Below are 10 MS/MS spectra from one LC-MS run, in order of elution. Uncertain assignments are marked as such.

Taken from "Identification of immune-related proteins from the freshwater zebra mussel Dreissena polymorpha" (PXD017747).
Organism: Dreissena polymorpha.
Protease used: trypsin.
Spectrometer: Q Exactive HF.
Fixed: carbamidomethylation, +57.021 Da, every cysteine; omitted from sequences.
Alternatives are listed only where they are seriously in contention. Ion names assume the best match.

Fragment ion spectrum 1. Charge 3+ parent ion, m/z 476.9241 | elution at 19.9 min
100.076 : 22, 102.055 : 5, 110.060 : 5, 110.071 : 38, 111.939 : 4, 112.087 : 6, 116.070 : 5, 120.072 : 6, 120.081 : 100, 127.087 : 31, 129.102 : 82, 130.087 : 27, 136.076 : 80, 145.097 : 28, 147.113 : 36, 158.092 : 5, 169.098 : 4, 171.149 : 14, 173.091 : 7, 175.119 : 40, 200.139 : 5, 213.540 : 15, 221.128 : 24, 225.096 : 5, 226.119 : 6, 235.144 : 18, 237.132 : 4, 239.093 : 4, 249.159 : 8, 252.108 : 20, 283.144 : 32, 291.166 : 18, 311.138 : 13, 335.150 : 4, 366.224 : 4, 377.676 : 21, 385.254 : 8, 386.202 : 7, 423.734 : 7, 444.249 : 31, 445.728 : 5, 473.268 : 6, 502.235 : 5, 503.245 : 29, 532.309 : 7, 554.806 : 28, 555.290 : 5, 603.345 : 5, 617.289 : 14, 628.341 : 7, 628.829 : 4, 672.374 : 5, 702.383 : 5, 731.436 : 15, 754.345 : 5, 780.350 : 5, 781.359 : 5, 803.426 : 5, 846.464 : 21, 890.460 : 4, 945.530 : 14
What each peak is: immonium F = 120.081 | y1-H2O = 129.102 | immonium Y = 136.076 | y1 = 147.113 | y9++ = 554.806 | a2 = 145.097 | y1-NH3 = 130.087 | y7 = 846.464 | y6 = 731.436 | y8 = 945.530 | b2 = 173.091 | y4 = 532.309 | y7++ = 423.734 | y10++ = 628.341 | y3-H2O = 386.202 | y8++ = 473.268 | y5 = 603.345 | immonium E = 102.055 | y6++ = 366.224
Suggested sequence: ATFYVDKAKQEK via the M+1 peak - confident, 99%
Monoisotopic mass: 1426.7456 Da
Backbone bonds with an ion: 8 of 11
Stretches of unproven order: A1-T2, K9-E11

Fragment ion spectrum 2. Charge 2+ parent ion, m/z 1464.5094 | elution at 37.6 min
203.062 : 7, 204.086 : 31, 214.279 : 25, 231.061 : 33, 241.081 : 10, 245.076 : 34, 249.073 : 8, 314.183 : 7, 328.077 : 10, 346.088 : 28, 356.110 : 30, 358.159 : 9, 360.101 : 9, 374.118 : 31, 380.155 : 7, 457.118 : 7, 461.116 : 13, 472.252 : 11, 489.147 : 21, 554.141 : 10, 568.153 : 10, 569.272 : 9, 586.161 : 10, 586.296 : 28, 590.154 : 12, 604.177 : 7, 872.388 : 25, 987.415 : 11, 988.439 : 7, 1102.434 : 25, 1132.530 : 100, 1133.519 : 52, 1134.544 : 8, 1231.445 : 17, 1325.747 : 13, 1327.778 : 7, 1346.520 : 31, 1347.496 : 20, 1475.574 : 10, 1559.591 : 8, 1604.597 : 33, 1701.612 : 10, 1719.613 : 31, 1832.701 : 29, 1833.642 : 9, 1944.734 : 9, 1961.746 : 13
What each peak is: int DE = 245.076 | b17 = 1604.597 | y2-H2O = 231.061 | int EDE = 374.118 | b18 = 1719.613 | b15 = 1346.520 | int EDE-H2O = 356.110 | b19 = 1832.701 | b7 = 586.296 | y3-H2O = 346.088 | b13 = 1102.434 | b11 = 872.388 | int DEDE = 489.147 | b20 = 1961.746 | y4-H2O = 461.116 | b12 = 987.415 | b6 = 472.252 | b18-H2O = 1701.612 | int DDE = 360.101 | b20-NH3 = 1944.734 | int EDL = 358.159 | b7-NH3 = 569.272 | y2 = 249.073 | b4 = 314.183
Suggested sequence: KGGASANGGGDDDEDEEDLEDEEDDDDD - probable, 90%
Monoisotopic mass: 2926.9980 Da
Backbone bonds with an ion: 12 of 27
Stretches of unproven order: K1-A4, S5-A6, G8-D11, E14-D15, D21-D26

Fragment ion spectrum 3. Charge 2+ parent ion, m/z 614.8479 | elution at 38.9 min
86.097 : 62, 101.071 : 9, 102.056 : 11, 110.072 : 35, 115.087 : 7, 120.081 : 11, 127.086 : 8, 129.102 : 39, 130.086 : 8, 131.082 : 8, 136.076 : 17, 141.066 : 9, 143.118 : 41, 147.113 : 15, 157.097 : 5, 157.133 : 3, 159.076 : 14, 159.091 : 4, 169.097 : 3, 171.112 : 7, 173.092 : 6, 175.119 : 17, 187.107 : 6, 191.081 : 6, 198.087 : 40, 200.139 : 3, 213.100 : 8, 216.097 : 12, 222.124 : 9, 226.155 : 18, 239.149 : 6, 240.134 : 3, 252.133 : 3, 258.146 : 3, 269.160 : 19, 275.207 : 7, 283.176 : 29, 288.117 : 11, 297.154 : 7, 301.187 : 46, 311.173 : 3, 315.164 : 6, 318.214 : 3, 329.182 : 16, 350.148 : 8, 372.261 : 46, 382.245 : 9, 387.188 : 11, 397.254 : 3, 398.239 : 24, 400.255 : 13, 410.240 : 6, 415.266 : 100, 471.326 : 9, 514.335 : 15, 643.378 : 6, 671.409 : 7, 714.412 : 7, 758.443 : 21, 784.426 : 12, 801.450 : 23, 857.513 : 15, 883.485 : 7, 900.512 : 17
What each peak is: y3 = 415.266 | immonium L/I = 86.097 | y2-NH3 = 301.187 | int GI-CO = 143.118 | b3-H2O = 198.087 | y1-H2O = 129.102 | y3-NH3 = 398.239 | y7 = 801.450 | int PK(+43.01) = 269.160 | y8 = 900.512 | b4 = 329.182 | y1 = 147.113 | y4 = 514.335 | b2 = 159.076 | b3 = 216.097 | y7-NH3 = 784.426 | immonium E = 102.056 | int SAE = 288.117 | int VSAE = 387.188 | b2-H2O = 141.066 | a2 = 131.082 | y1-NH3 = 130.086 | int GI = 171.112 | y6 = 714.412 | y8-NH3 = 883.485 | int VS = 187.107 | y5 = 643.378 | b5-H2O = 410.240 | y2 = 318.214 | int VS-H2O = 169.097 | int VSA = 258.146 | y3-H2O = 397.254 | int VSA-H2O = 240.134 | b4-H2O = 311.173
Suggested sequence: GTGIVSAEVPK(+43.01)K - probable, 90%
Monoisotopic mass: 1227.6823 Da
Backbone bonds with an ion: 10 of 11
Stretches of unproven order: G1-T2

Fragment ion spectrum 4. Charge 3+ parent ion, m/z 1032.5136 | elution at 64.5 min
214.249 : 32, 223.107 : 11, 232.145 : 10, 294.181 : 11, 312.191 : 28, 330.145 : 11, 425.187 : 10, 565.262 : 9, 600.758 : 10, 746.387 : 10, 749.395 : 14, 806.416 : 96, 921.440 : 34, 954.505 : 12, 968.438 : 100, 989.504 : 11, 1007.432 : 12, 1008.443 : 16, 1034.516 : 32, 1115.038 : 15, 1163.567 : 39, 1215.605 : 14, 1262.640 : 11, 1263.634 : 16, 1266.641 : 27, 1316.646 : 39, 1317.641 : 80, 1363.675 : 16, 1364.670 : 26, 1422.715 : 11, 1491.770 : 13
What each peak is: y8 = 806.416 | y25++ = 1316.646 | y11 = 1163.567 | y9 = 921.440 | y10 = 1034.516 | int PIT = 312.191 | y26-NH3++ = 1364.670 | y12 M+1 = 1263.634 | y13 = 1363.675 | y23++ = 1215.605 | y7 = 749.395 | y14 = 1491.770 | y19++ = 989.504 | y12 = 1262.640 | b3-H2O = 330.145 | a2 = 223.107 | int PIT-H2O = 294.181 | y14++ = 746.387 | y2 = 232.145
Suggested sequence: YSPITTTTYSASVNDKTVELDGPYSVAGR via the M+3 peak - probable, 90%
Monoisotopic mass: 3091.4986 Da
Backbone bonds with an ion: 12 of 28
Stretches of unproven order: Y1-I4, T7-S10, A11-D15, P23-A27, G28-R29

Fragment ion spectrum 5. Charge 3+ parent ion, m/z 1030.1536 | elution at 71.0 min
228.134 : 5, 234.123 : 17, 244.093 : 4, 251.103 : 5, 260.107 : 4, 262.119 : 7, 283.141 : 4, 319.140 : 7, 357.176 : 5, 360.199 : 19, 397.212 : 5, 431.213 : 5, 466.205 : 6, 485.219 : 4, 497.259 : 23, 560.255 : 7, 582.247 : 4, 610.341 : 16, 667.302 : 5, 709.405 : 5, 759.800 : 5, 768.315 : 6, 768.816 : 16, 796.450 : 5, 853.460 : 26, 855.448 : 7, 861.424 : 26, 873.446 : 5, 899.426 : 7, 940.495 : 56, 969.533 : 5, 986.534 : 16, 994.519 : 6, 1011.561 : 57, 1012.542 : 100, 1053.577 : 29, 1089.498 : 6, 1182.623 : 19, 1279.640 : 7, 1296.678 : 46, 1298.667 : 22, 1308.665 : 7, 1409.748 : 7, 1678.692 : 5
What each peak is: y9 = 940.495 | y12 = 1296.678 | y10 = 1053.577 | y8 = 853.460 | y4 = 497.259 | y11 = 1182.623 | y3 = 360.199 | a2 = 234.123 | y5 = 610.341 | b14++ M+1 = 768.816 | b3 = 319.140 | b2 = 262.119 | y13 = 1409.748 | y12-NH3 = 1279.640 | b14++ = 768.315 | b4 = 466.205 | y6 = 709.405 | y7 = 796.450 | int INE = 357.176 | int IN = 228.134 | b14-NH3++ = 759.800 | int NE = 244.093 | b10++ = 582.247
Suggested sequence: NFGFVHM(+15.99)ANEGEADAAINELSGSVIHGQR via the M+2 peak - probable, 95%
Monoisotopic mass: 3085.4312 Da
Backbone bonds with an ion: 16 of 28
Stretches of unproven order: N1-F2, V5-E10, G11-D14, G27-R29

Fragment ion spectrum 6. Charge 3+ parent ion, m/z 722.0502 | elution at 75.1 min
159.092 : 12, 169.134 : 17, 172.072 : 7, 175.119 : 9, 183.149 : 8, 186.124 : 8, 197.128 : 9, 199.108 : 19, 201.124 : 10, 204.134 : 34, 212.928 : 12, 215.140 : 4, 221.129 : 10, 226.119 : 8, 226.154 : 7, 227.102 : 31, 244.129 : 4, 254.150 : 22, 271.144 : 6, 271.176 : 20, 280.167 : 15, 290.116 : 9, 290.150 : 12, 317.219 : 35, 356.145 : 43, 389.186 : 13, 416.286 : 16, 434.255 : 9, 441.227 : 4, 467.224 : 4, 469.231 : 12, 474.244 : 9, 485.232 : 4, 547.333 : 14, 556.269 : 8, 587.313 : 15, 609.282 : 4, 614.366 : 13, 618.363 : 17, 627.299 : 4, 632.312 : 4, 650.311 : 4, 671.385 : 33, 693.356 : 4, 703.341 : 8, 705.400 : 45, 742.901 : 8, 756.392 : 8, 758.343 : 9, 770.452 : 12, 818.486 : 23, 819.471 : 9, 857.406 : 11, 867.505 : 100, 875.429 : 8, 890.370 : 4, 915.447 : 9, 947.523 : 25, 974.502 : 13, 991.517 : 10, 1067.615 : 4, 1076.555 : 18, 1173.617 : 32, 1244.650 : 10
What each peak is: y7 = 705.400 | int PEE = 356.145 | y3 = 317.219 | y2 = 204.134 | y11 = 1173.617 | y9 = 947.523 | y8 = 818.486 | b2-NH3 = 254.150 | b2 = 271.176 | y10 = 1076.555 | y6 = 618.363 | y4 = 416.286 | y11++ = 587.313 | y5 = 547.333 | int SAMV = 389.186 | b9-NH3 = 974.502 | int PEEI = 469.231 | y12 = 1244.650 | b9 = 991.517 | b17-H2O++ = 915.447 | int SAM = 290.116 | y2-H2O = 186.124 | b7-NH3 = 756.392 | int PEEISA = 627.299
Suggested sequence: VK(+43.01)GTDKTFAPEEISAMVLGK - probable, 90%
Monoisotopic mass: 2163.1246 Da
Backbone bonds with an ion: 12 of 19
Stretches of unproven order: V1-K2, G3-F8, G19-K20

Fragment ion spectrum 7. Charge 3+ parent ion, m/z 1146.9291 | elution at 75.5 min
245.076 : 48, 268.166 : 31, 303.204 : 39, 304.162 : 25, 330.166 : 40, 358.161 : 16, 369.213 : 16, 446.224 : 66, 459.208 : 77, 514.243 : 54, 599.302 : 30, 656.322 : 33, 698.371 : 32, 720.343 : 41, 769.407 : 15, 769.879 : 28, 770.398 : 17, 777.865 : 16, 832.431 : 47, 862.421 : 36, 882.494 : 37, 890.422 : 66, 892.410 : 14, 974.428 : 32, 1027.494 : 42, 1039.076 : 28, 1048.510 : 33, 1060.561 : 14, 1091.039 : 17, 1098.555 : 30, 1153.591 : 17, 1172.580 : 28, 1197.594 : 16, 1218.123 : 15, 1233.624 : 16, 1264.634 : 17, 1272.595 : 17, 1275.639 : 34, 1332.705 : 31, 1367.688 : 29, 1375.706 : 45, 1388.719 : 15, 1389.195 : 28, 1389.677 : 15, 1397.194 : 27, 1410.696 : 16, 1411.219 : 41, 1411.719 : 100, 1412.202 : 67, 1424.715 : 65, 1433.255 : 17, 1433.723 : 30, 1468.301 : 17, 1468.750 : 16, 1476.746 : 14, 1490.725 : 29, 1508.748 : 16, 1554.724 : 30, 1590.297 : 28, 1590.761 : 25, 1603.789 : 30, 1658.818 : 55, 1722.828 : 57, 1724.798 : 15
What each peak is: y16 = 1722.828 | y16-CH4SO = 1658.818 | y8 = 832.431 | y13-H2O++ = 720.343 | y3 = 303.204 | y10 = 1048.510 | y14 = 1554.724 | y14-CH4SO = 1490.725 | b27++ = 1367.688 | y22++ = 1172.580 | y21++ = 1091.039 | y24++ = 1264.634 | y14++ = 777.865
Suggested sequence: VLPLGTTEVALYATSAKPAPM(+15.99)YVTDAGCQIVGK via the M+1 peak - probable, 90%
Monoisotopic mass: 3436.7622 Da
Backbone bonds with an ion: 9 of 32
Stretches of unproven order: V1-V9, A10-L11, A13-K17, P18-A19, P20-V23, T24-D25, A26-G27, C28-I30, V31-K33

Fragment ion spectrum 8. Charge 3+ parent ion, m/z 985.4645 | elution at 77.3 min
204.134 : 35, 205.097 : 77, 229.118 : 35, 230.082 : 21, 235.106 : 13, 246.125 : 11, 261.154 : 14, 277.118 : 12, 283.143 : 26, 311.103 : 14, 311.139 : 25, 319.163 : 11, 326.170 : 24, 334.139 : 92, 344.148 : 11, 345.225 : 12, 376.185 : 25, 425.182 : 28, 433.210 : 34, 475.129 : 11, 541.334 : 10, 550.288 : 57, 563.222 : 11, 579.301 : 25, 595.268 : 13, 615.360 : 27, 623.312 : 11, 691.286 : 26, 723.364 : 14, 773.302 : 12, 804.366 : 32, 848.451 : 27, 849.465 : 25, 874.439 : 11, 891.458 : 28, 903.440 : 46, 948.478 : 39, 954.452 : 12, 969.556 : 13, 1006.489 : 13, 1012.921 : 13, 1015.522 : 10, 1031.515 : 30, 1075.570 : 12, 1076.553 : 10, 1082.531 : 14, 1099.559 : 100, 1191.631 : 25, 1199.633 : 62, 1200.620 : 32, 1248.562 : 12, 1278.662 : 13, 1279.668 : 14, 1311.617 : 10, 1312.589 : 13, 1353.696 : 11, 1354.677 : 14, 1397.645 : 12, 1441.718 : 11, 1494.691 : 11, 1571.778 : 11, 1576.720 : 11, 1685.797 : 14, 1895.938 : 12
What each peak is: b3 = 334.139 | b2 = 205.097 | y16++ = 948.478 | y2 = 204.134 | b4 = 433.210 | int FEV = 376.185 | y10 = 1191.631 | int DPI = 326.170 | y11 M+1 = 1279.668 | y6 = 723.364 | y14 = 1685.797 | y5 = 595.268 | y11 = 1278.662 | y16 = 1895.938 | y3 = 319.163 | y12 = 1441.718
Suggested sequence: GFEVVYM(+15.99)TDPIDEYSVQQLKEFDGK via the M+1 peak - confident, 99%
Monoisotopic mass: 2952.3739 Da
Backbone bonds with an ion: 12 of 24
Stretches of unproven order: G1-F2, V5-D9, P10-I11, D12-E13, V16-L19, E21-F22, G24-K25

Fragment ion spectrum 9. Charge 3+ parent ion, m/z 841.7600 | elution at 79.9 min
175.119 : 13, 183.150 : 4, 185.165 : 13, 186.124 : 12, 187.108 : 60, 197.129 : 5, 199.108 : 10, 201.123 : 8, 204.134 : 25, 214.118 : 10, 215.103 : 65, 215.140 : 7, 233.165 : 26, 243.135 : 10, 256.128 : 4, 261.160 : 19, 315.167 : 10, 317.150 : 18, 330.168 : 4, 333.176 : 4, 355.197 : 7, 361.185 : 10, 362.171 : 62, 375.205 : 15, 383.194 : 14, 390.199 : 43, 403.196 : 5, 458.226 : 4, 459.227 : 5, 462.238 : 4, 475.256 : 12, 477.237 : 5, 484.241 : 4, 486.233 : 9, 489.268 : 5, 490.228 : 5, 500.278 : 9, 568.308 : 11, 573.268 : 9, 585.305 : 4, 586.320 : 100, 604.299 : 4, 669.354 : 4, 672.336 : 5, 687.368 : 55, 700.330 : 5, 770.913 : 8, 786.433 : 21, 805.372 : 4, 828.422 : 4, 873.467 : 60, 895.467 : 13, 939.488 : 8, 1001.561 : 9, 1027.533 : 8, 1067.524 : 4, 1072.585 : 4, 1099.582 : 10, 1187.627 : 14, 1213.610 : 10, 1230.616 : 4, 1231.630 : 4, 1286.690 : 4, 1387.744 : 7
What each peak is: -
Suggested sequence: unknown

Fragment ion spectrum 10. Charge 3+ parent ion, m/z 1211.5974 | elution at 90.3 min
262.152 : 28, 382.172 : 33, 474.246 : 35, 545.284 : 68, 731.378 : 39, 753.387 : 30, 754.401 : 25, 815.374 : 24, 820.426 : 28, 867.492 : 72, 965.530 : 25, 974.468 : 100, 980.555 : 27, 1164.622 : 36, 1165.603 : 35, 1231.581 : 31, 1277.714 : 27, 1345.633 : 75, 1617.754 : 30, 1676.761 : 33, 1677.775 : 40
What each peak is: y11 = 974.468 | y14 = 1345.633 | b8 = 867.492 | y6 = 545.284 | y17 M+1 = 1677.775 | y8 = 731.378 | y5 = 474.246 | b4-H2O = 382.172 | y17 = 1676.761 | y13 = 1231.581 | b7 = 754.401
Suggested sequence: SNPTLLQLISQN(+0.98)QEQFISMLNEQGGESVAGGQGR via the M+1 peak - unlikely, 30%; alternatively SNPTLLQLISQNQEQFISMLNEQGGESVAGGQGR via the M+2 peak - unlikely, 30%; alternatively SNPTLLQLISQ(+0.98)NQEQFISMLNEQGGESVAGGQGR via the M+1 peak - unlikely, 10%; alternatively SNPTLLQLISQNQEQ(+0.98)FISMLNEQGGESVAGGQGR via the M+1 peak - unlikely, 10%
A deamidated peptide is hard to tell from a heavier isotope of the unmodified one.